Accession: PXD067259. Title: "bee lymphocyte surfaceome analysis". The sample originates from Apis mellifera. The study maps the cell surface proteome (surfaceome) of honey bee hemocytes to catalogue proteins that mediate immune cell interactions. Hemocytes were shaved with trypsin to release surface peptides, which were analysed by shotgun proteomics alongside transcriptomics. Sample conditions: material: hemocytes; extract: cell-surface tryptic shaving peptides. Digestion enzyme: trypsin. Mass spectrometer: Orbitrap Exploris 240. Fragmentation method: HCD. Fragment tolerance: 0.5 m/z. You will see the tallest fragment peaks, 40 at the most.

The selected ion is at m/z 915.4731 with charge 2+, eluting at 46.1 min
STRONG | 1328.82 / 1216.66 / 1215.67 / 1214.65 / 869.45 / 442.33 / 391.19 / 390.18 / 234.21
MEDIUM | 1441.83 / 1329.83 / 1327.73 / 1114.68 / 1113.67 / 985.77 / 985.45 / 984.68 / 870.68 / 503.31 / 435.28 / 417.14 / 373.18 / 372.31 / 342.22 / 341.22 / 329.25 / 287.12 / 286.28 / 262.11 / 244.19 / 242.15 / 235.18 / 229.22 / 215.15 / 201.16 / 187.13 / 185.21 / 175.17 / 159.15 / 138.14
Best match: NFQILTEDGGLAEIGPR (0.99)
PTMs: none | Monoisotopic mass: 1828.9319 Da | Precursor mass error: -0.2 ppm | Cleavages seen: 10 of 16 | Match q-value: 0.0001 | Organism: Apis mellifera | Observed mass: 1828.932 Da
Fragment ions: 175.17 is y1, 234.21 is a2, 244.19 is b2-H2O, 262.11 is b2, 329.25 is y3, 372.31 is b3-H2O, 390.18 is b3, 391.19 is b3 13C, 435.28 is y9++, 442.33 is y4, 503.31 is b4, 869.45 is y9, 984.68 is y10, 1113.67 is y11, 1114.68 is y11 13C, 1214.65 is y12, 1327.73 is y13